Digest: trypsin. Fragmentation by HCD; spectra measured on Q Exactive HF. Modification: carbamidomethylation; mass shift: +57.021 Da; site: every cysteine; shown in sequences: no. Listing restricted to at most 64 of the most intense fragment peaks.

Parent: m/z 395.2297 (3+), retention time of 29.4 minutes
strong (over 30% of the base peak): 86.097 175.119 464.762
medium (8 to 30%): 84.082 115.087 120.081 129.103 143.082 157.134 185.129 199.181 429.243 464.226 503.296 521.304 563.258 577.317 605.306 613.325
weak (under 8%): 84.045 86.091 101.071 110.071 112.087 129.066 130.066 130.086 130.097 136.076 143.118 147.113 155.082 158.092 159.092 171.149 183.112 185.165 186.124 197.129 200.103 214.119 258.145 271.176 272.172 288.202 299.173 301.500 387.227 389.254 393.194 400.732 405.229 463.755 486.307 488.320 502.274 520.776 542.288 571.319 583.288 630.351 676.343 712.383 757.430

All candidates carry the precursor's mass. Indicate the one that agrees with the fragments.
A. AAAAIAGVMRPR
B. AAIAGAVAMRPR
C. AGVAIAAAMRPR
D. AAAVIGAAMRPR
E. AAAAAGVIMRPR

Result: B, AAIAGAVAMRPR. Matches among the b and y ions: 5 for A, 8 for B, 5 for C, 6 for D and 5 for E.

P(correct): 0.99
Assignments: 86.10 (imm. L/I); 101.07 (AG-CO internal); 112.09 (imm. R-NH3); 115.09 (a2); 129.07 (AG internal); 143.08 (b2); 157.13 (AI-CO internal); 158.09 (y1-NH3); 175.12 (y1); 185.13 (AI internal); 200.10 (AGA internal); 272.17 (y2); 299.17 (AGAV internal); 400.73 (y7^2); 429.24 (y8^2); 464.76 (y9^2); 521.30 (y10^2); 542.29 (y4-NH3); 613.33 (y5-NH3); 630.35 (y5)